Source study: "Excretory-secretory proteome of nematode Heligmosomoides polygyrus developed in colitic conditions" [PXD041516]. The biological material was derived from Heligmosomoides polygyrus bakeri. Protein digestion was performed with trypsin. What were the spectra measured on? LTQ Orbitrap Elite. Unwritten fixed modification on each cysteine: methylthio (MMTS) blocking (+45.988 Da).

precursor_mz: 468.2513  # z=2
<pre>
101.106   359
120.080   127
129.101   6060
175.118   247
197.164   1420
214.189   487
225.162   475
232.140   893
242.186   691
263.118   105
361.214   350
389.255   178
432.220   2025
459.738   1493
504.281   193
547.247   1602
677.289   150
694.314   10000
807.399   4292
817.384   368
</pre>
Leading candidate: KIFDAEGR (0.99)
Modified residues: none | Formula: C41H66N12O13 | Matched intensity: 74% | Cleavages seen: 6 of 7 | Source protein: F-BAR domain-containing protein (HPBE_LOCUS9834, A0A3P7ZEG5) | Taxon: Heligmosomoides polygyrus | Order not fixed by the main ion series: A5-E6
What each peak is:
y1	175.118
y2	232.140
y4	432.220
y5	547.247
y6	694.314
y7	807.399
b2	242.186
b3	389.255
b4	504.281
y6-17	677.289
b2-17	225.162
a1	101.106
a2	214.189
p-17(2+)	459.738
imm F	120.080